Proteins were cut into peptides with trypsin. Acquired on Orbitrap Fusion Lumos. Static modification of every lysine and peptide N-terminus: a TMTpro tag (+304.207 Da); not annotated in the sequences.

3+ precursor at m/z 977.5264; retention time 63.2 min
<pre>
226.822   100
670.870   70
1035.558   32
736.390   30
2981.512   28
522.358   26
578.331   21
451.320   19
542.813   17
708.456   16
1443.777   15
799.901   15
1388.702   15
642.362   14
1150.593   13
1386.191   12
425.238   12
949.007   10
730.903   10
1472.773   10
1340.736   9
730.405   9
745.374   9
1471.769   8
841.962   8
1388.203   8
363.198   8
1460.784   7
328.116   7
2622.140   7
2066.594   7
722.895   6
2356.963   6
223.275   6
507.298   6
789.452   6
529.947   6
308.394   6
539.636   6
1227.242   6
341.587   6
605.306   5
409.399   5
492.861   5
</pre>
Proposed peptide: RGAAPAAGGAAAGGMPLVDPN[+0.9840]DSVAK (85%)
Mods: deamidation on N21; Elemental formula: C113[13C]14H210N32[15N]4O40S; Calculated monoisotopic mass: 2929.5577 Da; Error: -0.1 ppm; Source protein: High-potential iron-sulfur protein (Bd1802, Q6MM43); Position in protein: 38-63; Observed mass: 2929.557 Da; Order not fixed by the main ion series: R1-G9, A12-G13, P16-V18, P20-D22, S23-V24
Fragment matches:
670.870: b14^2
1035.558: y7
736.390: b15^2
522.358: y2
578.331: b11^2
451.320: y1
542.813: b10^2
708.456: y4
1443.777: a15
642.362: b13^2
1150.593: y8
425.238: int(PLVD)
730.903: y11^2 13C
1472.773: b15 13C
1340.736: b14
730.405: y11^2
1471.769: b15
328.116: int(DPN[+0.9840])
507.298: b9^2